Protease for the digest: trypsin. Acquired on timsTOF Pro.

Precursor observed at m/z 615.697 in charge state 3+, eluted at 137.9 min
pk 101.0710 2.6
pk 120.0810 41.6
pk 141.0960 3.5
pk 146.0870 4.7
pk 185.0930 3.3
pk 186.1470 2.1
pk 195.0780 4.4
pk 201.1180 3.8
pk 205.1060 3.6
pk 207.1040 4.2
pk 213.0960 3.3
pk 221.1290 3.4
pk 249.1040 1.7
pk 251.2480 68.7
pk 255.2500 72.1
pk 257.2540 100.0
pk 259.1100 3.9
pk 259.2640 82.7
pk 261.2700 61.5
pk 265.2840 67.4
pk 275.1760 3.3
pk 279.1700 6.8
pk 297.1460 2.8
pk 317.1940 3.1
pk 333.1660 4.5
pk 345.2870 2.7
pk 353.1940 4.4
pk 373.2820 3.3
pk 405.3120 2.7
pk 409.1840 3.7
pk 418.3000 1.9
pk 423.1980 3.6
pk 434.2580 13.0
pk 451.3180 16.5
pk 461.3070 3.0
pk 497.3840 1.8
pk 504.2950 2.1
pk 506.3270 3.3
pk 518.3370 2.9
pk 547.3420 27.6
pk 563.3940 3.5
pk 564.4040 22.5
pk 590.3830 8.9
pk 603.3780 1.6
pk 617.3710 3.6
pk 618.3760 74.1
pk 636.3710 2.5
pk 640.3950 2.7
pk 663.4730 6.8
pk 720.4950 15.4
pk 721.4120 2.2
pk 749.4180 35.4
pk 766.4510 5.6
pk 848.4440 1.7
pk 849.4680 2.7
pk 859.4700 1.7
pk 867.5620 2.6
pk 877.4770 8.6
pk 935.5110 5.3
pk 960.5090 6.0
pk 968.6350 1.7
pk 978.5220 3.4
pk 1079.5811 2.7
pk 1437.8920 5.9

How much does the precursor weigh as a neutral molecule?
By the relation M = (m/z − 1.00728) × 3, M is 1844.069 Da.

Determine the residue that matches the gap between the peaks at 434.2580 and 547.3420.
The interval measures 113.0840 and matches leucine or isoleucine (L/I), residue mass 113.0841.

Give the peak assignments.
immonium Q (101.0710); immonium F (120.0810); b1 (434.2580); y1 (451.3180); b2 (547.3420); y2 (564.4040); a3 (590.3830); b3 (618.3760); y3 (663.4730); y4 (720.4950); b4 (749.4180); b5-H2O (859.4700); y5 (867.5620); b5 (877.4770); b6-H2O (960.5090); b6 (978.5220)

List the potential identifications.
[TMTpro]-ELAMQTFGVLK[TMTpro]
Match confidence: very strong, 99%

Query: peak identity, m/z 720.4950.
The annotation at m/z 720.4950 is y4, which stands for the last 4 residues (GVLK), charge 1+.